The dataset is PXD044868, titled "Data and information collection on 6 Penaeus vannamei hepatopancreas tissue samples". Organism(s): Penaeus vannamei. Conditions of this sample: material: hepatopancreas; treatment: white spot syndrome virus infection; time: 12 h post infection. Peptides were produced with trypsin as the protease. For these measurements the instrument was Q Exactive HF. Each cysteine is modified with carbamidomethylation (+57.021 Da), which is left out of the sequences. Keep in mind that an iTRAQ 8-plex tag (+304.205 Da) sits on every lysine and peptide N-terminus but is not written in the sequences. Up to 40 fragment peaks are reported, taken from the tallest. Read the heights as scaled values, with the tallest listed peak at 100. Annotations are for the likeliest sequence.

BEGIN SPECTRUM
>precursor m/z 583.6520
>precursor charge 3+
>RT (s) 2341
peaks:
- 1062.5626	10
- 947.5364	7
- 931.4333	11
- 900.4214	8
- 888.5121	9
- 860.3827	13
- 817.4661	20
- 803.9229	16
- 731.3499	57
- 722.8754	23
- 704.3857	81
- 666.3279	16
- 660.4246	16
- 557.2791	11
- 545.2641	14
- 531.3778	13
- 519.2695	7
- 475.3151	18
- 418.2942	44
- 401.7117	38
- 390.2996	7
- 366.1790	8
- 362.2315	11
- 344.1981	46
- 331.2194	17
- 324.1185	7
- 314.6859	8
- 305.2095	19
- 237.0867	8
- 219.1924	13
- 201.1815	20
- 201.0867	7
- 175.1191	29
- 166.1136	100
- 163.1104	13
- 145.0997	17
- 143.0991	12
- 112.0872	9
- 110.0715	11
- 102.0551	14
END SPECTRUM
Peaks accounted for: [(175.1191, "y1 +R"), (331.2194, "y2 +R"), (166.1136, "y2^2+"), (344.1981, "y5^2+ +IQD"), (401.7117, "y6^2+ +D"), (545.2641, "y9^2+ +TAD"), (666.3279, "y11^2+ +LE"), (418.2942, "b1 +I"), (531.3778, "b2 +L"), (660.4246, "b3 +E"), (947.5364, "b6 +TAD"), (1062.5626, "b7 +D"), (557.2791, "y4-NH3"), (900.4214, "y7-NH3"), (390.2996, "a1"), (102.0551, "E immonium"), (112.0872, "R-NH3 immonium")]
Plausible peptides:
#1 ILETADDIQDRR (99%)
Modified residues: only the fixed ones; Precursor error: -1.7 ppm; Explained intensity: 49%; Bonds covered: 7 of 11; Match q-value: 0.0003